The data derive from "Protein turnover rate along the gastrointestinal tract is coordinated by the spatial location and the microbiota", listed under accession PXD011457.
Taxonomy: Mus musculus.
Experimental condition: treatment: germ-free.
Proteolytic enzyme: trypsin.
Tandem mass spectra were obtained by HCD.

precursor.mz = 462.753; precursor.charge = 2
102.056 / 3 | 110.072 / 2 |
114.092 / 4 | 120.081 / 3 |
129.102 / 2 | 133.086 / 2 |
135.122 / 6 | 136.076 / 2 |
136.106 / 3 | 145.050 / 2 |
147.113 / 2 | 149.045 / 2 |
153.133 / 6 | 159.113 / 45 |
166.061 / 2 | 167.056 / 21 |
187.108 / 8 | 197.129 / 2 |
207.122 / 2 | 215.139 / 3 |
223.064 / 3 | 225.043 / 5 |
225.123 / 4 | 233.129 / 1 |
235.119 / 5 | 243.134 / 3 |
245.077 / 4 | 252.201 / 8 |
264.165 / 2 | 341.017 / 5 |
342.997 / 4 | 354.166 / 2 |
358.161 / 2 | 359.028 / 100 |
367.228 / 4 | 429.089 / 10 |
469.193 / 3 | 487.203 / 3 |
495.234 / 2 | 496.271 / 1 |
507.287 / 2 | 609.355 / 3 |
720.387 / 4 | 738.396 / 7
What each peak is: y1 +K(+6) = 153.133; y2 +V = 252.201; y3 +D = 367.228; y4 +E = 496.271; y5 +L = 609.355; y6 +E = 738.396; b2 +SV = 187.108; y1-H2O = 135.122; y1-NH3 = 136.106; y6-H2O = 720.387; a2 = 159.113; int LED = 358.161; int ELED = 487.203; immonium E = 102.056
Top hit: SVELEDVK(+6) [0.99]
Explained intensity: 33%
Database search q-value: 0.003